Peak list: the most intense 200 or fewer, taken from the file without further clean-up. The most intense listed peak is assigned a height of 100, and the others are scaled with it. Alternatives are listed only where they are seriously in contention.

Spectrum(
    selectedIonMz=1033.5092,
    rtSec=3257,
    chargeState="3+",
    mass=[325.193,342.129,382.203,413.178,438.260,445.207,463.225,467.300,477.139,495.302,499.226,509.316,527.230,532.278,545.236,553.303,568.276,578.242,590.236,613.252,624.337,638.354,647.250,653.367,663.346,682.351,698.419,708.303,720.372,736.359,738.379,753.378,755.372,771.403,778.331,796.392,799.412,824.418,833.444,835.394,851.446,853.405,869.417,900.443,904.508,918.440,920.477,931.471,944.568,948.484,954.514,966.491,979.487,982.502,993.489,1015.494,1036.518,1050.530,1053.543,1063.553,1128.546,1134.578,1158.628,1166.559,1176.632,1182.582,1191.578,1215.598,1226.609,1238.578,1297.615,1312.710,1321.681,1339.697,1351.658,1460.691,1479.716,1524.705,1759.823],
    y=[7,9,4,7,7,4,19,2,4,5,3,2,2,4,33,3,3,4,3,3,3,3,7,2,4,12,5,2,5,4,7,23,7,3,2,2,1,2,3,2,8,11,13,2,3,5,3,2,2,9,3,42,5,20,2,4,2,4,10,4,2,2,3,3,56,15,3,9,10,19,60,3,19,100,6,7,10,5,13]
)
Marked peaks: 463.225 y4, 578.242 y5, 778.331 y7, 1215.598 y11, 1759.823 y17, 382.203 b5, 495.302 b6, 738.379 b9, 966.491 b11, 1063.553 b12, 1176.632 b13, 1339.697 b14, 445.207 y4-H2O, 1460.691 y13-NH3, 663.346 b8-H2O, 720.372 b9-H2O, 833.444 b10-H2O, 948.484 b11-H2O, 1158.628 b13-H2O, 1321.681 b14-H2O, 467.300 a6, 342.129 internal EDP, 545.236 internal PGGAFD, 638.354 internal PLNLAE
Match: IGGGPLGEGLDPLYPGGAFDPLNLAEDPEAF
Chance of being right: 0.90
Next best: none
Formula: C142H208N32O46
Precursor mass error: +4.4 ppm
Bond coverage: 11 of 30
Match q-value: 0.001
Precursor neutral mass: 3097.506 Da

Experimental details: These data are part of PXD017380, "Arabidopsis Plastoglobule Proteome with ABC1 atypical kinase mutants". Source species: Arabidopsis thaliana. Sample conditions: strain: Col-0; time: 2.5 weeks growth; medium: soil, 16 hour photoperiod. The protein sample was treated with trypsin for digestion. MS/MS acquired on Q Exactive.